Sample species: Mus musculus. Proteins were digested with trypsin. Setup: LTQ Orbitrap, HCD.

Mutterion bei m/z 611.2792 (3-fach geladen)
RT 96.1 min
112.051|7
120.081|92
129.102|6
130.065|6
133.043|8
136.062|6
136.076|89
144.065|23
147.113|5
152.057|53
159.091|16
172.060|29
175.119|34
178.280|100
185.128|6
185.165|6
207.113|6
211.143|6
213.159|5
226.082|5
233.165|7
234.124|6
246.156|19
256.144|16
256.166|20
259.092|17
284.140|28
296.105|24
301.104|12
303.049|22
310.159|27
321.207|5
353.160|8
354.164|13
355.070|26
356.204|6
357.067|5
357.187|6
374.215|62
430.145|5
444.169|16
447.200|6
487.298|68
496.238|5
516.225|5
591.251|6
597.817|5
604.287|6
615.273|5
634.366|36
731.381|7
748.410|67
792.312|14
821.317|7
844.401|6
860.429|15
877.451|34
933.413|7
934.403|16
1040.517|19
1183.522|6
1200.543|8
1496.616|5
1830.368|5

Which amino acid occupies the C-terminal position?
R, that is, arginine.

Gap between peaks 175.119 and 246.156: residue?
The gap is 71.037, which matches alanine (A), residue mass 71.037.

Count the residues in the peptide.
Residues: 14.

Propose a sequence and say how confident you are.
  FSNPWC[+57.0215]YENFIQAR | near certain, 99%

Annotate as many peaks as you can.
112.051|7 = unassigned
120.081|92 = imm(F)
129.102|6 = unassigned
130.065|6 = unassigned
133.043|8 = imm(C(cam))
136.062|6 = unassigned
136.076|89 = imm(Y)
144.065|23 = unassigned
147.113|5 = unassigned
152.057|53 = unassigned
159.091|16 = imm(W)
172.060|29 = unassigned
175.119|34 = y1
178.280|100 = unassigned
185.128|6 = unassigned
185.165|6 = unassigned
207.113|6 = a2
211.143|6 = unassigned
213.159|5 = unassigned
226.082|5 = unassigned
233.165|7 = unassigned
234.124|6 = unassigned
246.156|19 = y2
256.144|16 = internal-PW-CO
256.166|20 = unassigned
259.092|17 = unassigned
284.140|28 = internal-PW
296.105|24 = unassigned
301.104|12 = unassigned
303.049|22 = unassigned
310.159|27 = unassigned
321.207|5 = unassigned
353.160|8 = unassigned
354.164|13 = unassigned
355.070|26 = unassigned
356.204|6 = y3-H2O
357.067|5 = unassigned
357.187|6 = y3-NH3
374.215|62 = y3
430.145|5 = unassigned
444.169|16 = internal-PWC[+57.0215]
447.200|6 = unassigned
487.298|68 = y4
496.238|5 = unassigned
516.225|5 = unassigned
591.251|6 = unassigned
597.817|5 = unassigned
604.287|6 = unassigned
615.273|5 = unassigned
634.366|36 = y5
731.381|7 = y6-NH3
748.410|67 = y6
792.312|14 = b6
821.317|7 = unassigned
844.401|6 = unassigned
860.429|15 = y7-NH3
877.451|34 = y7
933.413|7 = unassigned
934.403|16 = unassigned
1040.517|19 = y8
1183.522|6 = y9-NH3
1200.543|8 = y9
1496.616|5 = unassigned
1830.368|5 = unassigned

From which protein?
ATP-dependent RNA helicase DHX8 (Dhx8, A2A4P0), residues 1081 to 1094.

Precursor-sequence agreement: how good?
The theoretical value, m/z 611.2789, yields a relative error of +0.5 ppm.

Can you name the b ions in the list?
b6.

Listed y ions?
y1, y2, y3, y4, y5, y6, y7, y8 and y9.